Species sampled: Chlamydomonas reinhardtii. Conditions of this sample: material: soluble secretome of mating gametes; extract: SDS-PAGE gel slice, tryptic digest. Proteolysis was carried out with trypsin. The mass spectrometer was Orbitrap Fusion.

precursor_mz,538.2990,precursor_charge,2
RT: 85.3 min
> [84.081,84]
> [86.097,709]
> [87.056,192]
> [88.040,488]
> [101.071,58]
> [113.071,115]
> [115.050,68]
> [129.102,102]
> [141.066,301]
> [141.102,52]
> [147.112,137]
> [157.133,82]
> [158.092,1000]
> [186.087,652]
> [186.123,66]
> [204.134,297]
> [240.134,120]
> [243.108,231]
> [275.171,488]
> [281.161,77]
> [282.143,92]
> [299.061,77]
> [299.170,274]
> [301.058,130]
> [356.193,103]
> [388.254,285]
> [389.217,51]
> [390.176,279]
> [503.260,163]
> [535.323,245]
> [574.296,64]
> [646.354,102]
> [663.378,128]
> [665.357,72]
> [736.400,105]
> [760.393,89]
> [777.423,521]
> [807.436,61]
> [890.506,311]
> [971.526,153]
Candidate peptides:
1) NALNQFIAGK, probability 99%
Modified residues: none
Formula: C48H78N14O14
Theoretical neutral mass: 1074.5822 Da
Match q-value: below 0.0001
Neutral mass: 1074.583 Da
Fragment assignments: 158.092 (a2); 86.097 (L/I immonium); 186.087 (b2); 777.423 (y7); 275.171 (y3); 890.506 (y8); 204.134 (y2); 388.254 (y4); 390.176 (internal NQF); 299.170 (b3); 535.323 (y5); 243.108 (internal NQ); 87.056 (a1); 503.260 (internal LNQF); 147.112 (y1); 663.378 (y6); 356.193 (internal LNQ); 646.354 (y6-NH3); 129.102 (y1-H2O); 282.143 (b3-NH3); 760.393 (y7-NH3); 84.081 (K-NH3 immonium); 281.161 (b3-H2O); 186.123 (y2-H2O); 101.071 (Q immonium); 389.217 (y7++)